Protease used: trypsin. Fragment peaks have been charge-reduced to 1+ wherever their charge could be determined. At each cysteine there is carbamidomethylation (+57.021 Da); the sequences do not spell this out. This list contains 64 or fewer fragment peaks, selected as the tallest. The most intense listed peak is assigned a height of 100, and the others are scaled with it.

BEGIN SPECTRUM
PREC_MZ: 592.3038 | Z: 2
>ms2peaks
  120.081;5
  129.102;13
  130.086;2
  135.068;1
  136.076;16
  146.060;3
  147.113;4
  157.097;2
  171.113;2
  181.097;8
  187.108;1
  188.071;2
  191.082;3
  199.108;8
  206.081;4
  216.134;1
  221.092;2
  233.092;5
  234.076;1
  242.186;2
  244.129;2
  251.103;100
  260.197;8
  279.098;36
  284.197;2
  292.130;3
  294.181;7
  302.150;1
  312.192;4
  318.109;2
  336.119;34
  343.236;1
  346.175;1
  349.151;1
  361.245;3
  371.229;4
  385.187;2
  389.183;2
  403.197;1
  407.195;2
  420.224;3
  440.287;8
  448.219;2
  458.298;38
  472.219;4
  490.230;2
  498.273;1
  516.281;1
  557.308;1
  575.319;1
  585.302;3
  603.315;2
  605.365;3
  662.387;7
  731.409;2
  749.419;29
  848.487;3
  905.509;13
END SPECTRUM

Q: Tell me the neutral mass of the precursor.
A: 1182.593 Da, calculated as (m/z − 1.00728) × 2.

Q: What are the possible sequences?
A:
1) DYGVSGFPTIK (99%)

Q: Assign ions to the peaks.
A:
- 251.103: a2
- 458.298: y4
- 279.098: b2
- 336.119: b3
- 749.419: y7
- 136.076: imm Y
- 129.102: y1-H2O
- 905.509: y9
- 181.097: int. PT-H2O
- 260.197: y2
- 440.287: y4-H2O
- 199.108: int. PT
- 294.181: y5-H2O++
- 662.387: y6
- 120.081: imm F
- 147.113: y1
- 312.192: int. PTI
- 605.365: y5
- 292.130: int. SGF
- 848.487: y8
- 361.245: y3
- 171.113: int. PT-CO
- 731.409: y7-H2O
- 407.195: int. YGVS
- 389.183: int. SGFP
- 157.097: int. GV
- 221.092: int. YG
- 244.129: int. GVS
- 130.086: y1-NH3
- 318.109: b3-H2O
- 242.186: y2-H2O
- 346.175: int. FPT
- 302.150: int. GFP
- 343.236: y3-H2O
- 403.197: int. GFPT
- 187.108: int. VS

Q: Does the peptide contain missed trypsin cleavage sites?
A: No missed sites.